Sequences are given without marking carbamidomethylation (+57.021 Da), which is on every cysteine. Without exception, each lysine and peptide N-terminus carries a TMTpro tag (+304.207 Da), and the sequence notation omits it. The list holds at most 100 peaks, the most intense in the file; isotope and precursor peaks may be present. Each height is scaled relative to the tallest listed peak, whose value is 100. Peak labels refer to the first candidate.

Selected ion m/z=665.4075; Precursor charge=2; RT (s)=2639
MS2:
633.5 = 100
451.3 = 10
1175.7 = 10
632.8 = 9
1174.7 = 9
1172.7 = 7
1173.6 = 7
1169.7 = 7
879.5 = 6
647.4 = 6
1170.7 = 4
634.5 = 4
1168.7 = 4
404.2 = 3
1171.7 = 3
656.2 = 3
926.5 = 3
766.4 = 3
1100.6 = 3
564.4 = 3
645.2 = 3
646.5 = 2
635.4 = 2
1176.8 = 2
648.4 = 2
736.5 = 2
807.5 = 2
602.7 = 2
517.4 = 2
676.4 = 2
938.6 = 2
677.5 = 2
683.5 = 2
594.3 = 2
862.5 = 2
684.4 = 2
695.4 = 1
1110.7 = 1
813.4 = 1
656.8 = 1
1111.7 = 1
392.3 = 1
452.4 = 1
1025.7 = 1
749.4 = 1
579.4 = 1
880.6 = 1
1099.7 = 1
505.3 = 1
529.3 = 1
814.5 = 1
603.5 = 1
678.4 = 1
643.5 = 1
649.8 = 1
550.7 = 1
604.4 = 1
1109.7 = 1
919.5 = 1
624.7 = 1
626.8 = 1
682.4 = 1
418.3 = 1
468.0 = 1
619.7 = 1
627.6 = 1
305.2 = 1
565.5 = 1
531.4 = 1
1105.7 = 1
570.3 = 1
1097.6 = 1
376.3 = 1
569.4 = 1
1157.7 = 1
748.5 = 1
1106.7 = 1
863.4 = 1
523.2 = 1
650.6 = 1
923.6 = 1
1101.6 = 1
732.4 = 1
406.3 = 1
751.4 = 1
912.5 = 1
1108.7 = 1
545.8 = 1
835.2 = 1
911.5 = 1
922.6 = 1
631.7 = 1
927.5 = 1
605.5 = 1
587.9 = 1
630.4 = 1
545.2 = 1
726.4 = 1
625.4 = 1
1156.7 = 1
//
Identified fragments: {"451.3": "y1", "564.4": "y2", "635.4": "y3", "736.5": "y4", "807.5": "y5", "404.2": "y5²⁺", "766.4": "b5", "879.5": "b6", "452.4": "y1 isotope", "565.5": "y2 isotope", "880.6": "b6 isotope"}
Top hit: SMATAIK (probable)
Monoisotopic mass: 1328.7983 Da | Precursor error: +1.6 ppm | Intensity explained: 12% | From protein: Prominin-1 (PROM1, O43490) | Organism: Homo sapiens | Measured neutral mass: 1328.800 Da | Residues the ladder does not order: S1-M2

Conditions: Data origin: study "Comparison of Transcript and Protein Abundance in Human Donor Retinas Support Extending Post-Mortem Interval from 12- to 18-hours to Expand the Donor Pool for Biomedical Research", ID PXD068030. The sample is from Homo sapiens. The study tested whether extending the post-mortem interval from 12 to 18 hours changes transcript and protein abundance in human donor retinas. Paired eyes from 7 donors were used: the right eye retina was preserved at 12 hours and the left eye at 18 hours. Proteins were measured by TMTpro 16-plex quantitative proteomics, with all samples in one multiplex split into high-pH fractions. Experimental condition: material: retina (macular punch inferior to fovea); mixed in multiplex: post-mortem interval 12 h and 18 h, 7 donors; fraction: high pH fraction 30% acetonitrile. Digested with trypsin. Tandem mass spectra were obtained on Orbitrap Eclipse by means of CID fragmentation. The fragment scans are low resolution (about ±0.5 m/z).